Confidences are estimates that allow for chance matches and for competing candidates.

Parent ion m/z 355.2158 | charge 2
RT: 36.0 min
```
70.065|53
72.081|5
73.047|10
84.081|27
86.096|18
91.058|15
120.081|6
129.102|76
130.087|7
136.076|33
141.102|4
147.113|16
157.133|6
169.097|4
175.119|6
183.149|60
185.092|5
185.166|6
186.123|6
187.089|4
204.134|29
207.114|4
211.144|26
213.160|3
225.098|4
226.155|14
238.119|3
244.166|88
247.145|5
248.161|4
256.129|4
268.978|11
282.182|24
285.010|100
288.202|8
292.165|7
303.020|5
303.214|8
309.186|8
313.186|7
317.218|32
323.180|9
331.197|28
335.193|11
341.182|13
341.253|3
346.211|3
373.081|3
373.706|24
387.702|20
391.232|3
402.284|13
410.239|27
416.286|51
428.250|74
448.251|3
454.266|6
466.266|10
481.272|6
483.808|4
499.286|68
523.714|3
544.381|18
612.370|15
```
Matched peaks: 147.113 -> y1, 244.166 -> y2, 331.197 -> y3, 428.250 -> y4, 499.286 -> y5, 612.370 -> y6, 211.144 -> b2, 282.182 -> b3, 466.266 -> b5, 129.102 -> y1-H2O, 130.087 -> y1-NH3, 226.155 -> y2-H2O, 313.186 -> y3-H2O, 410.239 -> y4-H2O, 481.272 -> y5-H2O, 448.251 -> b5-H2O, 183.149 -> a2, 346.211 -> parent-H2O^2, 141.102 -> internal AP-CO, 169.097 -> internal AP, 185.092 -> internal PS, 238.119 -> internal APS-H2O, 256.129 -> internal APS, 70.065 -> P immonium, 84.081 -> K-NH3 immonium, 86.096 -> L/I immonium
Peptide: PLAPSPK (high)
Mods: none | Theoretical neutral mass: 708.4170 Da | Cleavages seen: 6 of 6 | Measured neutral mass: 708.417 Da | Specificity: one end was not made by the enzyme | Order not fixed by the main ion series: none

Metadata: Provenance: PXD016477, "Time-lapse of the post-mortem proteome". The sample material stems from Mus musculus. This study follows the proteome of the mouse mandible (dentary) through post-mortem time to see which cellular pathways persist or change after death. Dentaries from adult male mice kept at 21 °C after death were collected at 1, 3, 6, 24, 96, 168 and 720 h post-mortem, with three or four dentaries per time point, and compared by label-free spectral counting. The sample: strain: CBB6F1; material: mandible (dentary); genotype: wild type; treatment: post-mortem at 21 °C; time: 24 h post-mortem. Peptides were produced with trypsin as the protease. Spectra were acquired on Q Exactive.